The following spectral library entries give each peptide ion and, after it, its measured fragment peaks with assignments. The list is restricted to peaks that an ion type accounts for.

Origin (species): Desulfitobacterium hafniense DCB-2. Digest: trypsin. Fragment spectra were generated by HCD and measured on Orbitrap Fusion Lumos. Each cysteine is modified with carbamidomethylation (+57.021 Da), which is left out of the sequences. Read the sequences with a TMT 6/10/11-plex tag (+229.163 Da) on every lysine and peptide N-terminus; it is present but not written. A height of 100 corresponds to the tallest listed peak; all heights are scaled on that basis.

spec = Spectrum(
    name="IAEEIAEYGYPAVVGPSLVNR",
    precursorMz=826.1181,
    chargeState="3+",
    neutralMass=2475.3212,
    mz_values=np.array([102.055, 136.076, 141.103, 155.082, 158.093, 167.082, 169.098, 175.120, 185.093, 193.098, 201.088, 221.093, 224.104, 230.171, 242.114, 261.124, 268.167, 272.136, 280.167, 289.163, 298.177, 315.261, 318.146, 327.204, 332.162, 343.205, 343.256, 350.137, 355.199, 367.236, 371.205, 388.232, 397.246, 414.293, 501.317, 515.341, 543.337, 588.349, 644.384, 668.375, 672.379, 685.401, 724.413, 725.397, 742.423, 757.469, 767.454, 785.464, 824.466, 828.505, 838.489, 841.492, 856.501, 940.560, 957.549, 967.532, 985.543, 1011.597, 1090.639, 1091.626, 1108.650, 1120.612, 1148.607, 1187.617, 1205.628, 1271.713, 1328.735, 1340.696, 1368.691, 1491.798]),
    intensity_values=np.array([3.5, 94.0, 16.3, 1.9, 2.0, 1.6, 46.0, 9.4, 2.8, 4.0, 9.8, 3.7, 3.5, 9.8, 4.2, 2.4, 25.4, 5.5, 3.3, 4.0, 4.4, 6.8, 2.8, 4.2, 2.0, 2.2, 12.0, 1.5, 4.0, 3.7, 2.3, 4.6, 2.0, 10.6, 3.5, 3.6, 18.4, 4.0, 9.8, 3.1, 88.6, 27.2, 1.8, 9.3, 67.4, 8.5, 3.2, 64.8, 4.2, 3.3, 3.2, 48.9, 56.2, 19.7, 11.5, 3.6, 93.7, 15.7, 3.3, 5.2, 100.0, 4.5, 18.0, 3.3, 46.7, 3.4, 8.4, 8.1, 8.0, 2.0]),
    label=["immonium E", "immonium Y", "internal PA-CO", "internal GP", "y1-NH3", "internal PS-H2O", "internal PA", "y1", "internal PS", "internal YG-CO", "internal AE", "internal YG", "internal GPS-H2O", "whole tag", "internal GPS", "internal YP", "internal PAV", "y2-NH3", "internal PSL-H2O", "y2", "internal PSL", "a1", "internal GYP", "internal LVN", "internal YPA", "y6²⁺", "b1", "internal EYG", "internal GPSL", "internal PAVV", "y3-NH3", "y3", "internal PSLV", "b2", "y4", "a3", "b3", "y5", "a4", "y6-NH3", "b4", "y6", "y7-H2O", "y7-NH3", "y7", "a5", "b5-H2O", "b5", "y8-NH3", "a6", "b6-H2O", "y8", "b6", "y9", "a7", "b7-H2O", "b7", "y10", "y11-H2O", "y11-NH3", "y11", "a8", "b8", "b9-H2O", "b9", "y12", "y13", "a10", "b10", "y14"]
)
Confidence: 99%

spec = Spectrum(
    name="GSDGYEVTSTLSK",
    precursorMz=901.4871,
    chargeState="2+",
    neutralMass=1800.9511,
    mz_values=np.array([136.076, 230.171, 259.197, 287.192, 346.230, 350.135, 374.225, 376.277, 463.310, 465.161, 489.252, 546.274, 576.394, 677.442, 681.342, 709.337, 764.473, 810.385, 820.368, 838.380, 847.512, 865.522, 909.452, 937.448, 964.589, 965.594, 1010.500, 1011.504, 1020.486, 1021.487, 1038.497, 1093.630, 1094.634, 1107.517, 1125.526, 1198.583, 1199.585, 1208.568, 1226.581, 1227.577, 1313.714, 1321.646, 1339.660]),
    intensity_values=np.array([5.8, 100.0, 7.0, 17.1, 9.4, 3.1, 11.3, 29.1, 30.2, 2.3, 92.4, 20.1, 16.0, 13.6, 27.8, 24.8, 16.0, 17.7, 2.4, 60.1, 3.6, 19.1, 4.7, 22.5, 11.8, 13.1, 2.7, 3.1, 6.1, 6.6, 8.9, 7.2, 9.0, 5.7, 5.6, 4.2, 5.8, 6.6, 7.0, 8.8, 6.7, 2.3, 2.2]),
    label=["immonium Y", "whole tag", "a1", "b1", "a2", "internal GYE", "b2", "y1", "y2", "internal DGYE", "b3", "b4", "y3", "y4", "a5", "b5", "y5", "a6", "b6-H2O", "b6", "y6-H2O", "y6", "a7", "b7", "y7", "y7 M+1", "a8", "a8 M+1", "b8-H2O", "b8-H2O M+1", "b8", "y8", "y8 M+1", "b9-H2O", "b9", "a10", "a10 M+1", "b10-H2O", "b10", "b10 M+1", "y10", "b11-H2O", "b11"]
)
Confidence: 99%

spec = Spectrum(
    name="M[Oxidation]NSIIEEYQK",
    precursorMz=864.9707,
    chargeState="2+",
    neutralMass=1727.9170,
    mz_values=np.array([136.076, 230.171, 376.278, 427.253, 504.340, 514.286, 627.371, 667.401, 691.368, 740.456, 778.434, 796.445, 832.972, 869.499, 925.487, 998.539, 1038.571, 1161.609, 1352.732]),
    intensity_values=np.array([5.2, 100.0, 22.6, 5.8, 20.8, 30.5, 28.8, 30.9, 6.5, 18.8, 6.6, 16.3, 56.5, 22.9, 31.7, 29.7, 26.8, 11.8, 10.4]),
    label=["immonium Y", "whole tag", "y1", "b2-CH4SO", "y2", "b3-CH4SO", "b4-CH4SO", "y3", "b4", "b5-CH4SO", "y4-H2O", "y4", "parent-CH4SO²⁺", "b6-CH4SO", "y5", "b7-CH4SO", "y6", "b8-CH4SO", "y9"]
)
Confidence: 99%

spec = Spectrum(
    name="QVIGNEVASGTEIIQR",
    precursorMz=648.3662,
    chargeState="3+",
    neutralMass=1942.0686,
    mz_values=np.array([102.055, 141.067, 143.119, 158.093, 159.077, 171.114, 172.072, 175.120, 198.088, 213.088, 216.099, 226.083, 228.099, 230.171, 231.099, 242.151, 243.135, 244.094, 246.110, 270.110, 285.157, 286.152, 288.120, 301.116, 303.179, 330.236, 344.183, 358.231, 375.153, 399.237, 399.729, 401.205, 414.200, 416.264, 429.305, 457.300, 529.348, 542.389, 570.385, 627.406, 640.381, 658.392, 713.455, 741.450, 759.439, 798.450, 816.461, 842.498, 853.467, 870.493, 885.483, 903.493, 941.566, 952.537, 956.520, 969.562, 974.531, 1040.599, 1055.589, 1073.600]),
    intensity_values=np.array([11.1, 2.5, 1.7, 2.6, 3.9, 1.6, 8.6, 19.3, 1.6, 2.4, 1.7, 5.4, 4.4, 7.2, 3.5, 3.5, 1.7, 6.7, 2.1, 4.5, 2.1, 10.6, 3.1, 7.5, 9.0, 4.5, 1.8, 31.4, 5.1, 5.0, 1.9, 2.5, 1.6, 15.1, 8.2, 59.3, 21.6, 4.4, 50.9, 31.7, 2.2, 13.6, 9.7, 59.9, 11.3, 4.2, 30.5, 23.2, 4.1, 100.0, 9.6, 49.8, 2.4, 2.1, 15.7, 8.6, 65.7, 3.5, 2.7, 8.8]),
    label=["immonium E", "internal AS-H2O", "internal IG-CO", "y1-NH3", "internal AS", "internal IG", "internal GN", "y1", "internal ASG-H2O", "internal TE-H2O", "internal ASG", "internal NE-H2O", "internal SGT-H2O", "whole tag", "internal TE", "internal IQ", "internal EI", "internal NE", "internal SGT", "internal GTE-H2O", "internal IGN", "y2-NH3", "internal GTE", "internal GNE", "y2", "a1", "internal TEI", "b1", "internal SGTE", "y3-NH3", "y7-H2O²⁺", "internal GTEI", "internal IGNE", "y3", "a2", "b2", "y4", "a3", "b3", "b4", "y5-H2O", "y5", "a5", "b5", "y6", "y7-H2O", "y7", "a6", "b6-NH3", "b6", "y8-H2O", "y8", "a7", "b7-NH3", "y9-H2O", "b7", "y9", "b8", "y10-H2O", "y10"]
)
Confidence: 99%

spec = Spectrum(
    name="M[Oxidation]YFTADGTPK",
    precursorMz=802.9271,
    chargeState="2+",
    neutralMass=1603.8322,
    mz_values=np.array([136.076, 230.171, 376.277, 377.207, 473.330, 476.272, 512.276, 540.271, 557.352, 574.378, 613.389, 623.341, 631.400, 659.343, 687.339, 724.389, 746.427, 770.927, 788.387, 795.424, 817.464, 900.501, 910.453, 918.512, 967.476, 974.451, 1047.573, 1065.580, 1068.523, 1132.519, 1228.643]),
    intensity_values=np.array([3.2, 74.4, 14.7, 11.1, 100.0, 24.4, 2.3, 4.0, 3.8, 4.4, 5.9, 21.1, 39.1, 1.6, 2.7, 16.7, 8.8, 53.2, 2.2, 10.1, 22.9, 2.3, 40.7, 9.4, 15.2, 2.9, 1.6, 6.6, 18.2, 1.5, 6.5]),
    label=["immonium Y", "whole tag", "y1", "b1", "y2", "b2-CH4SO", "a2", "b2", "y3-NH3", "y3", "y4-H2O", "b3-CH4SO", "y4", "a3", "b3", "b4-CH4SO", "y5", "parent-CH4SO²⁺", "b4", "b5-CH4SO", "y6", "y7-H2O", "b6-CH4SO", "y7", "b7-CH4SO", "b6", "y8-H2O", "y8", "b8-CH4SO", "b8", "y9"]
)
Confidence: 99%

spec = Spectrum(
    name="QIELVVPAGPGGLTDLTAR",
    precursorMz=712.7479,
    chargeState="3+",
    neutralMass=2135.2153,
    mz_values=np.array([102.055, 141.102, 155.082, 158.093, 169.097, 175.119, 197.129, 212.103, 226.119, 229.130, 230.171, 243.134, 246.157, 269.125, 325.188, 330.166, 330.179, 330.234, 347.205, 358.230, 380.194, 437.217, 443.263, 443.319, 460.289, 471.315, 500.776, 529.287, 541.263, 572.363, 575.316, 600.357, 613.333, 676.364, 784.515, 789.448, 812.510, 846.470, 883.583, 885.479, 903.492, 911.579, 982.533, 983.521, 1000.545, 1039.554, 1040.548, 1057.566, 1079.668, 1128.604, 1207.648, 1208.636, 1225.656, 1324.724]),
    intensity_values=np.array([1.6, 15.8, 7.0, 2.7, 15.7, 14.2, 3.6, 11.2, 18.0, 4.0, 18.1, 1.9, 3.5, 1.9, 2.9, 2.6, 1.5, 5.1, 3.8, 22.1, 3.0, 2.1, 1.5, 5.0, 32.1, 20.7, 8.2, 4.0, 3.7, 7.0, 6.7, 92.8, 6.6, 23.8, 10.1, 8.6, 100.0, 16.3, 5.1, 3.2, 40.7, 37.1, 1.6, 3.2, 40.5, 1.9, 2.8, 36.0, 2.5, 23.6, 2.5, 4.1, 58.5, 2.1]),
    label=["immonium E", "internal PA-CO", "internal GP", "y1-NH3", "internal PA", "y1", "internal VP", "internal GPG", "internal PAG", "y2-NH3", "whole tag", "internal IE", "y2", "internal GPGG", "internal VPAG", "internal LTD", "y3-NH3", "a1", "y3", "b1", "internal PAGPG", "internal PAGPGG", "y4-NH3", "a2", "y4", "b2", "y10²⁺", "y11²⁺", "internal PGGLTD", "a3", "y5", "b3", "y13²⁺", "y6", "a5", "y7", "b5", "y8", "a6", "y9-H2O", "y9", "b6", "y10-H2O", "y10-NH3", "y10", "y11-H2O", "y11-NH3", "y11", "b8", "y12", "y13-H2O", "y13-NH3", "y13", "y14"]
)
Confidence: 99%